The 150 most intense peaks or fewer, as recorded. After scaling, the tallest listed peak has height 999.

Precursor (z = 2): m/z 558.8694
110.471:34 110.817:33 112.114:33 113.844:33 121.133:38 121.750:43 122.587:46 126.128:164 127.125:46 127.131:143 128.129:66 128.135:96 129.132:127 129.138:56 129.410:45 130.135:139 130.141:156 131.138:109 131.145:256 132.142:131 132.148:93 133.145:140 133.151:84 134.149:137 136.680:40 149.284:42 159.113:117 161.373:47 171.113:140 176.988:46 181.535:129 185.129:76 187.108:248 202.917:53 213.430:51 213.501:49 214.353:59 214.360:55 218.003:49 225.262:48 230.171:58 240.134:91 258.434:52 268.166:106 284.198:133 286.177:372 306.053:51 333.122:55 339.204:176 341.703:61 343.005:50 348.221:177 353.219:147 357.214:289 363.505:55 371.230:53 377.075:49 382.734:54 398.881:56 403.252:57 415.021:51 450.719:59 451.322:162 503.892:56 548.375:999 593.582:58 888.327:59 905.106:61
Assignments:
126.128 tag reporter
127.125 tag reporter
127.131 tag reporter
128.129 tag reporter
128.135 tag reporter
129.132 tag reporter
129.138 tag reporter
130.135 tag reporter
130.141 tag reporter
131.138 tag reporter
131.145 tag reporter
132.142 tag reporter
132.148 tag reporter
133.145 tag reporter
133.151 tag reporter
134.149 tag reporter
159.113 a2
171.113 internal-VA
185.129 internal-AL
187.108 b2
268.166 b3-H2O
284.198 internal-VAL
286.177 b3
339.204 b4-H2O
357.214 b4
451.322 y1
548.375 y2
ID: SVVALVPK[TMTpro] (confidence 95%)
Mass error: +0.3 ppm; Bond coverage: 5 of 7; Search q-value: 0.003; Species: Mus musculus; Precursor neutral mass: 1115.724 Da

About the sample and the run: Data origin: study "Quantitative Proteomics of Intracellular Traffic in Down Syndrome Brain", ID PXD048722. Sample origin: Mus musculus. The peptides result from digestion with trypsin. The mass spectrometer used for acquisition was Orbitrap Fusion.